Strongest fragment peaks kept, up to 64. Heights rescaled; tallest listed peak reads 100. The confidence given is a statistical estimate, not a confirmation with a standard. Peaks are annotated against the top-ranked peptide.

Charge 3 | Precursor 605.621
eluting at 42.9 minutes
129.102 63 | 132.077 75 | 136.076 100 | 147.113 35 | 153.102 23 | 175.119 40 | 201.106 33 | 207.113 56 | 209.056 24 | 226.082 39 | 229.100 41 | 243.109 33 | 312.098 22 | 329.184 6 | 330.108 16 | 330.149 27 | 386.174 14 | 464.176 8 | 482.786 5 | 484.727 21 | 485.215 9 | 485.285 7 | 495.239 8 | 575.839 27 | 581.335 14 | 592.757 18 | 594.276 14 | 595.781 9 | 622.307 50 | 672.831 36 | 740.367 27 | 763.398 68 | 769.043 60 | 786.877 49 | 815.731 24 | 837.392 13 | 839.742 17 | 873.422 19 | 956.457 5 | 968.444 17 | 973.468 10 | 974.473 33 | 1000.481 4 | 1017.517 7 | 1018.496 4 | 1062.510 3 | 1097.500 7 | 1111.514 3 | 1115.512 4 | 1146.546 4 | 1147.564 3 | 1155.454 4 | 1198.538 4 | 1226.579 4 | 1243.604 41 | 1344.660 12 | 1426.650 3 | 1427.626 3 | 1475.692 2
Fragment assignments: y1-H2O = 129.10 | y10 2+ = 622.31 | y13 2+ = 786.88 | y10 = 1243.60 | b2-NH3 = 226.08 | y11 2+ = 672.83 | y1 = 147.11 | b2 = 243.11 | PMT internal = 330.15 | b9 = 968.44 | y11 = 1344.66 | y8 = 1017.52 | y10-NH3 = 1226.58 | y8-NH3 = 1000.48 | y9 = 1146.55 | y12 = 1475.69
Candidate: NQPMTPEAVRDNWEK, high
Molecular formula: C77H119N23O26S
Backbone bonds with an ion: 8 of 14
Source protein: Peroxisomal multifunctional enzyme type 2 (Hsd17b4, P51660)
Residues: 261-275
Species: Mus musculus
Neutral mass: 1813.841 Da

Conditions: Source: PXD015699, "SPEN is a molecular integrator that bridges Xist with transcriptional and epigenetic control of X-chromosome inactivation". Species of origin: Mus musculus. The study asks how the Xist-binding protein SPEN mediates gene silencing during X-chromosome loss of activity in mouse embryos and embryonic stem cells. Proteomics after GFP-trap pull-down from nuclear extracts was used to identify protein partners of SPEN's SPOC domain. The sample: material: nuclear extract; extract: GFP-trap immunoprecipitate. Proteolytic enzyme: trypsin. The fragmentation method was HCD, and the measurements were made on Q Exactive HF-X.